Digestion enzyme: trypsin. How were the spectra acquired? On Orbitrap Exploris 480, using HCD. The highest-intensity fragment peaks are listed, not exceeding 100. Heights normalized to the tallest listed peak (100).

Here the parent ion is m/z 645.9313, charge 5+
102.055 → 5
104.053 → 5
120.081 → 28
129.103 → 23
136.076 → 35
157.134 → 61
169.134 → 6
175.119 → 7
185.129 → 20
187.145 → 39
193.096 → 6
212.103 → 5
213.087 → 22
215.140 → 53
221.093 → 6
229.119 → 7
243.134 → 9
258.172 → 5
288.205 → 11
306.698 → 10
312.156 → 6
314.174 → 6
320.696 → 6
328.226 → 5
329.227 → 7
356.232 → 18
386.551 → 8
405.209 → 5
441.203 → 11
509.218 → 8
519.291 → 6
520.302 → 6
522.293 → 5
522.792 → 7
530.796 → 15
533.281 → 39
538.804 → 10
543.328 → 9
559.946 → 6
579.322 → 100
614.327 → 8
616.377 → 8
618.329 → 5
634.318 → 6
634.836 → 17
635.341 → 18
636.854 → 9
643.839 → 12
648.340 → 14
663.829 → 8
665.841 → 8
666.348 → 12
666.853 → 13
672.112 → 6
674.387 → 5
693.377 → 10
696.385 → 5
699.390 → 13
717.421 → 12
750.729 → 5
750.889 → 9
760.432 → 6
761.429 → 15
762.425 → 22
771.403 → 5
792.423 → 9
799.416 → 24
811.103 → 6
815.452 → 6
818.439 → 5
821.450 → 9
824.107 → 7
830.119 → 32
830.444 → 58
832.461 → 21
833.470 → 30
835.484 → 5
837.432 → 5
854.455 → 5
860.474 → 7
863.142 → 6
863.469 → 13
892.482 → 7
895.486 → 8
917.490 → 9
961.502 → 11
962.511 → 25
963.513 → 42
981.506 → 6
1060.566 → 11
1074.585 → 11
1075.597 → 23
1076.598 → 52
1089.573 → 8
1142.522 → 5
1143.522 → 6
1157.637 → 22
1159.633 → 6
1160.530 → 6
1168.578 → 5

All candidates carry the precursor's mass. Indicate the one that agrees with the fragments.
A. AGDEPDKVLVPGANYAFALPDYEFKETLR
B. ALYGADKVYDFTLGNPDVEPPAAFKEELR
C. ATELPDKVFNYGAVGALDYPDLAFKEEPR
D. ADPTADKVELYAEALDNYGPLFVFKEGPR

B
The counts of b and y ions that match are 2 for A, 20 for B, 2 for C and 3 for D.

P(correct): 0.99
Labelled peaks:
- y(1), 175.119
- y(2), 288.205
- y(5), 674.387
- y(6), 821.450
- y(7), 892.482
- y(8), 963.513
- y(9), 1060.566
- y(9)^2, 530.796
- y(10), 1157.637
- y(10)^2, 579.322
- y(10)^3, 386.551
- y(11)^2, 643.839
- y(12)^2, 693.377
- y(13)^2, 750.889
- y(14)^2, 799.416
- y(14)^3, 533.281
- b(2), 185.129
- b(4), 405.209
- b(8), 818.439
- b(9), 981.506
- y(11)-H2O^2, 634.836
- b(12)-H2O^2, 663.829
- a(2), 157.134
- PDV internal, 312.156
- imm(E), 102.055
- imm(F), 120.081
- imm(Y), 136.076
- y(11)-H2O^2 iso1, 635.341